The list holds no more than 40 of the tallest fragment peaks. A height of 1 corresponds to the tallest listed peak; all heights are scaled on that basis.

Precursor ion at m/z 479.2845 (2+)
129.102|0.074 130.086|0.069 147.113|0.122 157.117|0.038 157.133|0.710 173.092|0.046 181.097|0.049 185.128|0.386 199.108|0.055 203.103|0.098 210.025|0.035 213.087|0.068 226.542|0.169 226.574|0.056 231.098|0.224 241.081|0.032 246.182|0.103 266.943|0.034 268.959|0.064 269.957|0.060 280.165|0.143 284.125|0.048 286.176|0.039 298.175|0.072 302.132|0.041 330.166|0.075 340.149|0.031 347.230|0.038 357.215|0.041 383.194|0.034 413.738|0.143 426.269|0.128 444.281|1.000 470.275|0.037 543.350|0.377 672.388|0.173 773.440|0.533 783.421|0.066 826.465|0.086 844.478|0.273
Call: LATEVPTVK - secure
Intensity explained: 89% | Bond coverage: 8 of 8 | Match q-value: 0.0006 | Measured neutral mass: 956.554 Da | Order not shown by the fragments: none
Ion assignments:
129.102|0.074[y(1)-H2O] 130.086|0.069[y(1)-NH3] 147.113|0.122[y(1)] 157.117|0.038[n/a] 157.133|0.710[a(2)] 173.092|0.046[int(AT)] 181.097|0.049[int(PT-H2O)] 185.128|0.386[b(2)] 199.108|0.055[int(PT)] 203.103|0.098[int(TE-CO)] 210.025|0.035[n/a] 213.087|0.068[int(TE-H2O)] 226.542|0.169[n/a] 226.574|0.056[n/a] 231.098|0.224[int(TE)] 241.081|0.032[n/a] 246.182|0.103[y(2)] 266.943|0.034[n/a] 268.959|0.064[n/a] 269.957|0.060[n/a] 280.165|0.143[int(VPT-H2O)] 284.125|0.048[int(ATE-H2O)] 286.176|0.039[b(3)] 298.175|0.072[int(VPT)] 302.132|0.041[int(ATE)] 330.166|0.075[int(TEV)] 340.149|0.031[n/a] 347.230|0.038[y(3)] 357.215|0.041[n/a] 383.194|0.034[n/a] 413.738|0.143[y(8)-H2O++] 426.269|0.128[y(4)-H2O] 444.281|1.000[y(4)] 470.275|0.037[p-H2O++] 543.350|0.377[y(5)] 672.388|0.173[y(6)] 773.440|0.533[y(7)] 783.421|0.066[n/a] 826.465|0.086[y(8)-H2O] 844.478|0.273[y(8)]

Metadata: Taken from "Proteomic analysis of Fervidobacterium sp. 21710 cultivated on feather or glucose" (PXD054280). Sample conditions: organism: Fervidobacterium sp; strain: DSM 21710; genome: CP126500. Protein digestion was performed with trypsin. The instrument in this experiment was Orbitrap Exploris 480.